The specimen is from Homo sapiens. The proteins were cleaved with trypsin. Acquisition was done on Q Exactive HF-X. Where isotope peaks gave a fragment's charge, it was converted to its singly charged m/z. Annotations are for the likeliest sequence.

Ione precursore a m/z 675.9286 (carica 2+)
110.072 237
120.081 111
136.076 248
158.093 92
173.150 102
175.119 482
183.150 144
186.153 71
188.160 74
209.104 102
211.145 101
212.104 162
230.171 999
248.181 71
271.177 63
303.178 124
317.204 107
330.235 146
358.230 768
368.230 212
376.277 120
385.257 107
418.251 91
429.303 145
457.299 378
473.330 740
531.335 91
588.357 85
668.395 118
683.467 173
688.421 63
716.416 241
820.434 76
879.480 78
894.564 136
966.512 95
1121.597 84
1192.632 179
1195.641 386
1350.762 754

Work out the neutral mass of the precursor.
Take the m/z, subtract 1.00728, multiply what remains by 2, and you get 1349.843 Da.

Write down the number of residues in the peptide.
8 residues long.

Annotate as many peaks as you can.
230.171 [cleaved tag], 330.235 [a1], 358.230 [b1], 376.277 [y1], 429.303 [a2], 457.299 [b2], 473.330 [y2], 668.395 [b4], 683.467 [y4], 894.564 [y6]

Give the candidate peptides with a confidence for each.
[TMT6plex]-QVPNPLPK[TMT6plex]
ID confidence: very high

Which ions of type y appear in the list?
y1, y2, y4 and y6.

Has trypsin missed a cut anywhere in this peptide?
Missed cleavages: none.